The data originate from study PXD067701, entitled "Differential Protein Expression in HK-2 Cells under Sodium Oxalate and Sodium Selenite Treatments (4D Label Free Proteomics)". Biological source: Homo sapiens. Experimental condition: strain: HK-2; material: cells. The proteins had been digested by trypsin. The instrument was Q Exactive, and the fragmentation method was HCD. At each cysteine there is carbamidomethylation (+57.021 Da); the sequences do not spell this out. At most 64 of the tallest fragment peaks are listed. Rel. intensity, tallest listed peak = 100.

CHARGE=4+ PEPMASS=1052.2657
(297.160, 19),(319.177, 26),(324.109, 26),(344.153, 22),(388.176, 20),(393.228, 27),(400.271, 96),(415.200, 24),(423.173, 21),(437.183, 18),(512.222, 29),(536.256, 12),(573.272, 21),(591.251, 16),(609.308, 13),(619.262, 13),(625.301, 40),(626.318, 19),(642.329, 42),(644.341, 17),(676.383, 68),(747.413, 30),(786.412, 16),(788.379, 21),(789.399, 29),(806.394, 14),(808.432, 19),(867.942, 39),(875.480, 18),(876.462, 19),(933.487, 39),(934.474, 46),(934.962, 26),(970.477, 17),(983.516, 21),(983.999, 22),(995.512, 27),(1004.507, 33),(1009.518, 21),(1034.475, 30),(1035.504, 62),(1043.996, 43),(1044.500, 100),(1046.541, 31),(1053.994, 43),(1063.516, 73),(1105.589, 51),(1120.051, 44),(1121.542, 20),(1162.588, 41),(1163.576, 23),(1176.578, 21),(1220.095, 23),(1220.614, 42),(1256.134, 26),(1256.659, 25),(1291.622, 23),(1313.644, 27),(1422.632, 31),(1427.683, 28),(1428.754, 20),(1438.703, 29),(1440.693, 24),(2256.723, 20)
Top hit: GSQAANIYCINFNQDASLICVSSDHGTVHIFAAEDPKR 90%
Calculated mass: 4204.9695 Da
Precursor error: +15.3 ppm
Intensity explained: 26%
Bond coverage: 12 of 37
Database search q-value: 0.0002
Source protein: WD repeat domain phosphoinositide-interacting protein 3 (WDR45B, Q5MNZ6)
Position in protein: 227-264
Observed mass: 4205.034 Da
Peaks accounted for:
* 344.153 = b4
* 400.271 = y3
* 415.200 = b5
* 625.301 = b7-17
* 626.318 = y5-18
* 642.329 = b7
* 644.341 = y5
* 786.412 = y7
* 789.399 = y14^2
* 933.487 = y8
* 1063.516 = y19^2
* 1120.051 = y20^2
* 1176.578 = y21^2
* 1220.095 = y22^2